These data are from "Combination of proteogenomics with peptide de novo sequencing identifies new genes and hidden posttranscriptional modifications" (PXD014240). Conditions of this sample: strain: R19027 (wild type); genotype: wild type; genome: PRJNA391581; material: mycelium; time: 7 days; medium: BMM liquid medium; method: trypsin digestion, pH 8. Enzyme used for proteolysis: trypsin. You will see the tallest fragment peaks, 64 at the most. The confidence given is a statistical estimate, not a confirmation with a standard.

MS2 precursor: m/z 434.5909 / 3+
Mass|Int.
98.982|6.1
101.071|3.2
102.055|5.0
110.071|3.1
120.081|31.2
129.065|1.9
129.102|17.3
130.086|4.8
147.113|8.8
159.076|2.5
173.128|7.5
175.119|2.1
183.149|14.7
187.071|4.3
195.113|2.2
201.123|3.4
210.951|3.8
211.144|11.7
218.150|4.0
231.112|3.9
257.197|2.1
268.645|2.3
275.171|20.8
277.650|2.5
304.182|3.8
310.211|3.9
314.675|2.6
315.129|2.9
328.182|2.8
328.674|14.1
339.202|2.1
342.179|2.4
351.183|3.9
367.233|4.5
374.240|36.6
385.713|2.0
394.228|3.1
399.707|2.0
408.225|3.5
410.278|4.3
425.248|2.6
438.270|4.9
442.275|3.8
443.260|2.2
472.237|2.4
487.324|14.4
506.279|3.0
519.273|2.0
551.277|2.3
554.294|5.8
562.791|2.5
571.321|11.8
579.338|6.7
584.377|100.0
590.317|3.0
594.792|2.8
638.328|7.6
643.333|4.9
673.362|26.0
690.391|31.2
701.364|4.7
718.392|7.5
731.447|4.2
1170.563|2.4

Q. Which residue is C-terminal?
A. That is lysine (K).

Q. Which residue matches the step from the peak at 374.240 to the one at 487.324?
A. The peaks are 113.084 apart, matching leucine or isoleucine (L/I) with residue mass 113.084.

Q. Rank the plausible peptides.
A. KKGEQFPIVGAK
Posterior probability: 0.99
Alternatives: none

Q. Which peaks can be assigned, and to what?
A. y6 = 584.377, y4 = 374.240, imm(F) = 120.081, a6 = 690.391, y3 = 275.171, b2^2+ = 129.102, int. PI-CO = 183.149, y5 = 487.324, b5 = 571.321, int. PI = 211.144, y1 = 147.113, b6 = 718.392, b5-NH3 = 554.294, imm(E) = 102.055, int. PIVGA = 438.270, y1-NH3 = 130.086, b6-NH3 = 701.364, int. PIVG = 367.233, int. GE = 187.071, y7 = 731.447, y2 = 218.150, b6-NH3^2+ = 351.183, int. PIV = 310.211, b7^2+ = 408.225, y2-NH3 = 201.123, imm(Q) = 101.071, int. GEQ = 315.129, b4-H2O = 425.248, b5-NH3^2+ = 277.650, int. GE-CO = 159.076, b4 = 443.260, b2 = 257.197, b7-NH3^2+ = 399.707, int. GA = 129.065

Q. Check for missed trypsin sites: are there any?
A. The enzyme failed to cut after K1 and K2, giving a count of 2.